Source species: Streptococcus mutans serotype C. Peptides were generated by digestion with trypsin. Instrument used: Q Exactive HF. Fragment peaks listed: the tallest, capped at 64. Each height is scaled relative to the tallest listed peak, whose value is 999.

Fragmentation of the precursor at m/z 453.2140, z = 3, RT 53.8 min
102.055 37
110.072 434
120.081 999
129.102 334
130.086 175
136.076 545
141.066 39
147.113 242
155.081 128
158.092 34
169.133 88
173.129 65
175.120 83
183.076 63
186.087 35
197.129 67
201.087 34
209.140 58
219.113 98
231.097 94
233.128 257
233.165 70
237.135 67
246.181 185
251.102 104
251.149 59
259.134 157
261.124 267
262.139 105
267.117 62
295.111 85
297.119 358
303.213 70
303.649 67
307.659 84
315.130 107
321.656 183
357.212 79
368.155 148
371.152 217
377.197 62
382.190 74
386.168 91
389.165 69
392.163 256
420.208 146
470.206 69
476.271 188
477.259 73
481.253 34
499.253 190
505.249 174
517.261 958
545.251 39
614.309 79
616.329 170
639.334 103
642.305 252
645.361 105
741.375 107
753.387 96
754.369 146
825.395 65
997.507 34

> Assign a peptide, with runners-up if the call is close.
* EANAFADYTEVK (high, 99%)

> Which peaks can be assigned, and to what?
{"y1+": 147.113, "y2+": 246.181, "y4+": 476.271, "y5+": 639.334, "y6+": 754.369, "y7+": 825.395, "b2+": 201.087, "b3+": 315.130, "b4+": 386.168, "y1-H2O+": 129.102, "y1-NH3+": 130.086, "y3-H2O+": 357.212, "b2-H2O+": 183.076, "b3-H2O+": 297.119, "b4-H2O+": 368.155, "a1+": 102.055, "immonium F": 120.081, "immonium Y": 136.076}
Apparently also in the isolation window: VPYMIHVPGTDK, charge 3, m/z 452.90; its peaks: b2+ 197.129, y2+ 262.139, y4+ 420.208, y5+ 517.261, y6+ 616.329, b6+ 741.375, y7+ 753.387, y9+ 997.507